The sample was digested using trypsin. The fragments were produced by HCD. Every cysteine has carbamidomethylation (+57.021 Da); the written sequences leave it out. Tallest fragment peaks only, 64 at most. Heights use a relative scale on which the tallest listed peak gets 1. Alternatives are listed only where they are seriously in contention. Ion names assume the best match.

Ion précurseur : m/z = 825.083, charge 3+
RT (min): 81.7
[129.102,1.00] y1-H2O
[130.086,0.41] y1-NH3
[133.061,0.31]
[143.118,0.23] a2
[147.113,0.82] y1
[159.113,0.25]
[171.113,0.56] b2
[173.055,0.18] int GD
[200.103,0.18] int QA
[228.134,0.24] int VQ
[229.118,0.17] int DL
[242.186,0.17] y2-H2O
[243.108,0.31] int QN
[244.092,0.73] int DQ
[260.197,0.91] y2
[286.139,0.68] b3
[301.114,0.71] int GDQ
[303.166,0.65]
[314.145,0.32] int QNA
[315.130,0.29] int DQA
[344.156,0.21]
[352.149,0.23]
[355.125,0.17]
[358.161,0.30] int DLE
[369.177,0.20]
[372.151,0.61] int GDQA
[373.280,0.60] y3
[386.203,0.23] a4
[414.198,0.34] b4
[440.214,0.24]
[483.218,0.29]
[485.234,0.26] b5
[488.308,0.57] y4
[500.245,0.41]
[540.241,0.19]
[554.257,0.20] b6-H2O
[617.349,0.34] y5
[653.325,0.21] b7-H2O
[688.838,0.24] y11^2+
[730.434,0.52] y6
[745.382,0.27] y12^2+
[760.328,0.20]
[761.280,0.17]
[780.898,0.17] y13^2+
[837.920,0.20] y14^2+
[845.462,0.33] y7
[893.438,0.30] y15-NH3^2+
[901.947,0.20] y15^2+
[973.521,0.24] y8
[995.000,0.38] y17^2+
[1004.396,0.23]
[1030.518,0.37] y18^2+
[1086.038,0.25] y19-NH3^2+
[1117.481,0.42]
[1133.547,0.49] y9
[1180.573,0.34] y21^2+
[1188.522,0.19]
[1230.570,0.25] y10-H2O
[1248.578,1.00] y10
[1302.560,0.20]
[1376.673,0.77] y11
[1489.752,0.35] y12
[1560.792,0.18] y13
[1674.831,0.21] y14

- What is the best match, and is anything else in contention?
  IGDQASVQNALKDCQDLEDLIK
Match confidence: 0.99
Alternatives: n/a

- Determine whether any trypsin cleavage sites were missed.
  The sequence shows 1: after K12.

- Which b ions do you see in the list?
  b2, b3, b4 and b5.

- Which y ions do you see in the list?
  y1, y2, y3, y4, y5, y6, y7, y8, y9, y10, y11, y12, y13, y14, y15, y17, y18 and y21.

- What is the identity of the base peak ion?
  At m/z 1248.578 the ion is y10, which denotes the last 10 residues (DCQDLEDLIK), charge 1+.